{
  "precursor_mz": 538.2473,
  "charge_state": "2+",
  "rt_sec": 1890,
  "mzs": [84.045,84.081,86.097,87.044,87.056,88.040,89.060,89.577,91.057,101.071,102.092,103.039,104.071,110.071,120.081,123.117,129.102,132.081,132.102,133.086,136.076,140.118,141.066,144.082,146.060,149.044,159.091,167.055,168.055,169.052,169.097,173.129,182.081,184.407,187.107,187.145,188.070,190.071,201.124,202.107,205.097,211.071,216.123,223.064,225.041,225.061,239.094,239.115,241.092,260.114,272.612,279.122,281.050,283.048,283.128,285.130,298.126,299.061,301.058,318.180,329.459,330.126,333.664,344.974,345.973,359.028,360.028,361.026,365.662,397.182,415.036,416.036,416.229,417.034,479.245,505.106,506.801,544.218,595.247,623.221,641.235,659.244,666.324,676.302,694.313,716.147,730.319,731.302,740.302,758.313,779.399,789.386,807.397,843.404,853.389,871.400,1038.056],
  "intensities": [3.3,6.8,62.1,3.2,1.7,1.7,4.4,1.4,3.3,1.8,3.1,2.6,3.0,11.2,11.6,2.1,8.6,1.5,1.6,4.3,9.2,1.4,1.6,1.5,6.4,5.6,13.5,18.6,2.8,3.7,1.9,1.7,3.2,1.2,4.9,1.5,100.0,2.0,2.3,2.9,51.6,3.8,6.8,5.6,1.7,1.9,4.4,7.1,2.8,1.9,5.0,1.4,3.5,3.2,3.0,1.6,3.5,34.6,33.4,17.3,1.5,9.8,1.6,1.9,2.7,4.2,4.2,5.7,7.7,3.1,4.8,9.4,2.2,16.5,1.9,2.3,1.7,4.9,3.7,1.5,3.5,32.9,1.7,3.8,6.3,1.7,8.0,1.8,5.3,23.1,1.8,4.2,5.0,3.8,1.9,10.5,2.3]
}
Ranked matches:
* HTTGM(ox)DVLW, 0.99
PTMs: oxidation on M5 | Bond coverage: 6 of 8 | Protein's organism: Homo sapiens | Stretches of unproven order: H1-T2, T3-G4
Peak annotations: 86.097 imm. L/I | 88.040 imm. D | 110.071 imm. H | 159.091 imm. W | 205.097 y1 | 239.115 b2 | 272.612 b5^2 | 318.180 y2 | 330.126 b6^2 | 397.182 b4 | 544.218 b5 | 595.247 b6-64 | 641.235 b6-18 | 659.244 b6 | 694.313 b7-64 | 730.319 a7 | 740.302 b7-18 | 758.313 b7 | 807.397 b8-64 | 843.404 a8 | 853.389 b8-18 | 871.400 b8

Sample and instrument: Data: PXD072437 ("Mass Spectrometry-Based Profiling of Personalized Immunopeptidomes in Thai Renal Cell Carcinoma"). The sample material stems from Homo sapiens. Recorded for this sample: material: kidney tumour tissue; clinical group: renal cell carcinoma; extract: HLA class I immunopeptides (W6/32 immunoprecipitation); fraction: 6. No digest: the peptides were measured without adding a protease. The measurements were made on Q Exactive HF.